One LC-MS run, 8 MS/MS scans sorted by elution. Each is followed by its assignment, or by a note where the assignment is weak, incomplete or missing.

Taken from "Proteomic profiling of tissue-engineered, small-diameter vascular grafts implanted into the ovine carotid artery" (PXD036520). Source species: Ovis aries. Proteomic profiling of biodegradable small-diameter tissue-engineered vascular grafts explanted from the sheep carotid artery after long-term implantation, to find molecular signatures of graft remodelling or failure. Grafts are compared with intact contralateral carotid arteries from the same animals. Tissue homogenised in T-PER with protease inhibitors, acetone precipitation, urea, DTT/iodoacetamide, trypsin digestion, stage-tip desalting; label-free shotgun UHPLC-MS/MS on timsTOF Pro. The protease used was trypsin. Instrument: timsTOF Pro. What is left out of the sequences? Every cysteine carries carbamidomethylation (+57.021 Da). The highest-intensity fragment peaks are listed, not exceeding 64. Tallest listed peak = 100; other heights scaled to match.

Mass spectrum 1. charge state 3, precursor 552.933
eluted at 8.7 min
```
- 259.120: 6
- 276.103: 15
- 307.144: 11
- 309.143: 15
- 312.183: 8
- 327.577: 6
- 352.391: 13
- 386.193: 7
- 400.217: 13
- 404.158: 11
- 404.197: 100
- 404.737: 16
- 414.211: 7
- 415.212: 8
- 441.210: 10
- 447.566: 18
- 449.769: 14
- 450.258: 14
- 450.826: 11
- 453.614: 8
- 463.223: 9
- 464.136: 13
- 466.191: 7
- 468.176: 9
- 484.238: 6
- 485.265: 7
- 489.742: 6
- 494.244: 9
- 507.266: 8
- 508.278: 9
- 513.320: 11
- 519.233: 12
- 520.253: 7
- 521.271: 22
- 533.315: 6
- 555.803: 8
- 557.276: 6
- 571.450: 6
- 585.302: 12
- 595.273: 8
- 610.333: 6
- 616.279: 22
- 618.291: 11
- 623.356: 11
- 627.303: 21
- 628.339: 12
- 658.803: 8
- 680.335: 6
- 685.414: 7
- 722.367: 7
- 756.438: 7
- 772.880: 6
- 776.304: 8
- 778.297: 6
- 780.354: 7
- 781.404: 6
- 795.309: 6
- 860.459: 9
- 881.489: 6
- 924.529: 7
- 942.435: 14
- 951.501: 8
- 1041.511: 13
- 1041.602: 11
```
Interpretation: VDKRVEPGCPDPCK
Confidence in the match: strong, 90%
Other possibilities: n/a
Cleavages seen: 5 of 13
What each peak is:
y2	307.144
y3	404.197
y4	519.233
b9^2	521.271
y5	616.279
b11-H2O^2	618.291
b11^2	627.303
y6	776.304
b8	881.489
b9	1041.511

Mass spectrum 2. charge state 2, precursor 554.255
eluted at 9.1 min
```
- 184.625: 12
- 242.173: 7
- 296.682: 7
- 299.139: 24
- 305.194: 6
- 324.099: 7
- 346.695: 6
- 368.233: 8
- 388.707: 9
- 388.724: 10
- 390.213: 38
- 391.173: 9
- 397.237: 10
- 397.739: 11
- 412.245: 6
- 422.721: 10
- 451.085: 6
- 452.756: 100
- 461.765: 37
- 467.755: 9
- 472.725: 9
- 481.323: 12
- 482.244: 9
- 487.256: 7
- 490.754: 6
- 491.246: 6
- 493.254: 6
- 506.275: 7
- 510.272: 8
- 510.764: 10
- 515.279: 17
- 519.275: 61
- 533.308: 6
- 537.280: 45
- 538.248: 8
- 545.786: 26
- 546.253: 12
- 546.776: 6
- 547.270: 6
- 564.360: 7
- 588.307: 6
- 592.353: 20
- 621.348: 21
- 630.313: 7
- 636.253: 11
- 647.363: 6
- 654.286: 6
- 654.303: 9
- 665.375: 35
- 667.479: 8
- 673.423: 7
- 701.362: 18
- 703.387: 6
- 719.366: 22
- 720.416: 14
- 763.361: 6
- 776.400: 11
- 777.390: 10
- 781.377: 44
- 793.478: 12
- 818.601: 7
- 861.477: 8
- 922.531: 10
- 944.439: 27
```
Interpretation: YYCFRGNK
Confidence in the match: strong, 90%
Other possibilities: n/a
Cleavages seen: 3 of 7
What each peak is:
a2	299.139
y7^2	472.725
y5	621.348
y6	781.377
y7	944.439

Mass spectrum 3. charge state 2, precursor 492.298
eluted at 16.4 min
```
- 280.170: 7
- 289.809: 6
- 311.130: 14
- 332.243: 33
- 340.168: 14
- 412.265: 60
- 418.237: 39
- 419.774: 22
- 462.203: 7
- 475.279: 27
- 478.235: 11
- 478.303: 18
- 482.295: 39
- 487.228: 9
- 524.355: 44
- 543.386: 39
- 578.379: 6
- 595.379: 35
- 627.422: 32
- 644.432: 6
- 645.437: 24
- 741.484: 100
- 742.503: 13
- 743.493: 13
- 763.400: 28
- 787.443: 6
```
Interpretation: NQPTVIIAK
Confidence in the match: strong, 90%
Other possibilities: n/a
Cleavages seen: 3 of 8
What each peak is:
b3	340.168
y5	543.386
int(PTVIIA)	595.379
y6	644.432
y7	741.484

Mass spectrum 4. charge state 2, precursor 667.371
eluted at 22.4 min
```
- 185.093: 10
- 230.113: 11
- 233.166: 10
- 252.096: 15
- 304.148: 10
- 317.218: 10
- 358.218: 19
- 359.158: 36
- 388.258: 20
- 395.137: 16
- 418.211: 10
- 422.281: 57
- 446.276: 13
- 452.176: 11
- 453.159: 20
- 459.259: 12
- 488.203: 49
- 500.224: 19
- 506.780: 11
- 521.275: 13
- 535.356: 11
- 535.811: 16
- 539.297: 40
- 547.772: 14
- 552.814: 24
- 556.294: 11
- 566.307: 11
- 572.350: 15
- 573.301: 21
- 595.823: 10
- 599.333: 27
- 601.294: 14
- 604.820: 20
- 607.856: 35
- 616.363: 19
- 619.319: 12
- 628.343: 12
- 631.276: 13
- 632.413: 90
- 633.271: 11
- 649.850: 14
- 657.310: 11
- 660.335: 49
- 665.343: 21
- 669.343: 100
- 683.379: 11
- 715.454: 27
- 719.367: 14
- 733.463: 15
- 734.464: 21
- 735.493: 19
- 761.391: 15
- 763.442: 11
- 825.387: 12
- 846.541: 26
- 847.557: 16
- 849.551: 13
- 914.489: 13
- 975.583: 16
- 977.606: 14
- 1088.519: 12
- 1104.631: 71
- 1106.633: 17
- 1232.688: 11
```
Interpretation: TQEELTPLFKK
Confidence in the match: very strong, 99%
Other possibilities: n/a
Cleavages seen: 8 of 10 | From protein: Apolipoprotein A-II (JEQ12_001099, A0A6P3E7G9)
What each peak is:
b2	230.113
b3	359.158
y3	422.281
int(TPLF)	459.259
b4	488.203
y4	535.356
y9^2	552.814
b5	601.294
y5	632.413
y6-H2O	715.454
y6	733.463
y7	846.541
y8	975.583
y9	1104.631
y10	1232.688

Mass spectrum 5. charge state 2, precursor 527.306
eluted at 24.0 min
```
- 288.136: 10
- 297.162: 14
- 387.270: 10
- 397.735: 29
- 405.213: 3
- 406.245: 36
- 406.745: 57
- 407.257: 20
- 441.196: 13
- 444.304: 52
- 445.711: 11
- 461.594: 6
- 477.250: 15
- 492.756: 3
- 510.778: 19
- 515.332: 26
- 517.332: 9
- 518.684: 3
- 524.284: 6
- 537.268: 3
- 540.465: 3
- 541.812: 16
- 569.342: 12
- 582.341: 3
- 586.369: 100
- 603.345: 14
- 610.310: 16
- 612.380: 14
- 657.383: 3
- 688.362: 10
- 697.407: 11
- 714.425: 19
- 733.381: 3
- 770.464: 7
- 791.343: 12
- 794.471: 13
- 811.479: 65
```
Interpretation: ELPQAAGVLR
Confidence in the match: very strong, 99%
Other possibilities: n/a
Cleavages seen: 6 of 9
What each peak is:
y3	387.270
y8-NH3^2	397.735
y8^2	406.245
y5	515.332
int(PQAAGV)	524.284
y6-NH3	569.342
y6	586.369
b6	610.310
y7-NH3	697.407
y7	714.425
y8	811.479

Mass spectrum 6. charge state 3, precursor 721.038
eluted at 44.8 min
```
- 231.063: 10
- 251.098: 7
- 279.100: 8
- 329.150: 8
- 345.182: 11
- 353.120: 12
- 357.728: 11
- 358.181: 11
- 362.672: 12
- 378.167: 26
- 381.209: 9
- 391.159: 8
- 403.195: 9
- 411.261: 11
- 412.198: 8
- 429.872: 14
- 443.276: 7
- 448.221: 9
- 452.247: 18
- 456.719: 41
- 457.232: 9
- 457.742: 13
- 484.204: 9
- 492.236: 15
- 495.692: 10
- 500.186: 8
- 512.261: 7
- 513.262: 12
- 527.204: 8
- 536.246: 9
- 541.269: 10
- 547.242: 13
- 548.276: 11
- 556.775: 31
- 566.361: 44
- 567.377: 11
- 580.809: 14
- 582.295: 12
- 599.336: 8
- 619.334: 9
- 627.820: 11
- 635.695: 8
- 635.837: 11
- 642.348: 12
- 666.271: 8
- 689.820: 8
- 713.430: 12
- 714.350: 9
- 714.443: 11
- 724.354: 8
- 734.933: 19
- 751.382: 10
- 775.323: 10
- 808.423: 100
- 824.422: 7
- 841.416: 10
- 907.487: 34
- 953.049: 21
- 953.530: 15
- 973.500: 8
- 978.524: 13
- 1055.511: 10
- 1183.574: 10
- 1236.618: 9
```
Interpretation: LSPITSDPTEAAAVGAVEASFK
Confidence in the match: strong, 90%
Other possibilities: n/a
Cleavages seen: 7 of 21 | From protein: Pyruvate kinase M1/2 (PKM, A0AC11ATU8)
What each peak is:
y3	381.209
b4	411.261
y4	452.247
b6	599.336
y8	808.423
y9	907.487
y10	978.524
b12	1183.574
b13-H2O	1236.618

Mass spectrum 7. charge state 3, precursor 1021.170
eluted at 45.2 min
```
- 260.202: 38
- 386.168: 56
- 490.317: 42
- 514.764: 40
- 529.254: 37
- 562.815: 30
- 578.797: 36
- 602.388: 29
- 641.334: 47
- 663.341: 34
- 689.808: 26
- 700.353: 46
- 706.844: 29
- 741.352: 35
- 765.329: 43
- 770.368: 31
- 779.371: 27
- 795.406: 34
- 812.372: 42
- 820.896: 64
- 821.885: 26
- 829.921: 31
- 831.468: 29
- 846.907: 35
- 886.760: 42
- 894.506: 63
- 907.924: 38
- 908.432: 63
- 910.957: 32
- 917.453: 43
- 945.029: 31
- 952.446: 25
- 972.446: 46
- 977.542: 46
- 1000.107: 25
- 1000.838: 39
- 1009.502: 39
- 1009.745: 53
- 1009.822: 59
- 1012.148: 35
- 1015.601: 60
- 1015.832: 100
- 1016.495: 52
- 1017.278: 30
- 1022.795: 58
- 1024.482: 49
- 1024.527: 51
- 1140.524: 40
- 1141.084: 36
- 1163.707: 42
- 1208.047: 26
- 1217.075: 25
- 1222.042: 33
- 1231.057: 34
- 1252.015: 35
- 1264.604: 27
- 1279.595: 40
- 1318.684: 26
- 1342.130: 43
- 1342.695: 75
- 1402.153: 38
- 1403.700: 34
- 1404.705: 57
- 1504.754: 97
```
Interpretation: SVEDLRNNVESVSQTSSSTFEYITQLK
Confidence in the match: weak, 60%
Other possibilities: n/a
What each peak is:
y2	260.202
y5	602.388
b6	700.353
b13-NH3^2	706.844
b14-H2O^2	770.368
b14^2	779.371
b15-H2O^2	820.896
y7	894.506
b17-H2O^2	907.924
b17-NH3^2	908.432
b9-H2O	1009.502
y8-NH3	1024.527
b21-NH3^2	1140.524
b22-NH3^2	1222.042
y12	1403.700
y12 M+1	1404.705
y13	1504.754

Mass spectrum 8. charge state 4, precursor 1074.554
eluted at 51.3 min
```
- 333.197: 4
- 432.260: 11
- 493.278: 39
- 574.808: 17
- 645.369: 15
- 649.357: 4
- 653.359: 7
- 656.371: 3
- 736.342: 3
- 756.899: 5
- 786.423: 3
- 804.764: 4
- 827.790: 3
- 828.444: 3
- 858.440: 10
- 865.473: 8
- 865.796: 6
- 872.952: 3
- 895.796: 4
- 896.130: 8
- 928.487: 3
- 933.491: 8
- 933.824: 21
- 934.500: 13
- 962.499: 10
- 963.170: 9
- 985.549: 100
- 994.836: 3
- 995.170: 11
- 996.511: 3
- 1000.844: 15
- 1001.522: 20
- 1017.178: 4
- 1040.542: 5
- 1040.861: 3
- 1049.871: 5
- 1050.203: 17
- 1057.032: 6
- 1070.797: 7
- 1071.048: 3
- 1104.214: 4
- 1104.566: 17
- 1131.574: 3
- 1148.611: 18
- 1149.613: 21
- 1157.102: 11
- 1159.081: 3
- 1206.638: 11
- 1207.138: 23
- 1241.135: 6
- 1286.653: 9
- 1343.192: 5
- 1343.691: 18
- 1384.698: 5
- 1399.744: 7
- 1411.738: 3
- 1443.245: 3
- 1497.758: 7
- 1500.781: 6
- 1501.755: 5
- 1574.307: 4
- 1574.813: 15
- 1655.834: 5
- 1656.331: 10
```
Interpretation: SAPSVTLFPPSKEELDTNKATVVCLISDFYPGSVNVVWK
Confidence in the match: strong, 90%
Other possibilities: n/a
Cleavages seen: 14 of 38 | From protein: Ig-like domain-containing protein (JEQ12_007521, A0A836CU14)
What each peak is:
y2	333.197
y3	432.260
y9^2	493.278
y10^2	574.808
y5	645.369
b7	656.371
b23^3	804.764
b25^3	895.796
b25^3 M+1	896.130
b26^3	933.491
b26^3 M+1	933.824
b27^3	962.499
y9	985.549
b28^3	1000.844
b29^3	1049.871
b29^3 M+1	1050.203
b20^2	1057.032
b30^3	1104.214
y10-NH3	1131.574
y10	1148.611
y10 M+1	1149.613
b22^2	1157.102
b23^2	1206.638
b23^2 M+1	1207.138
b24^2	1286.653
b25^2	1343.192
b26^2	1399.744
b27^2	1443.245
y13	1497.758
b28^2	1500.781
b29^2	1574.307
b29^2 M+1	1574.813
b30^2	1655.834
b30^2 M+1	1656.331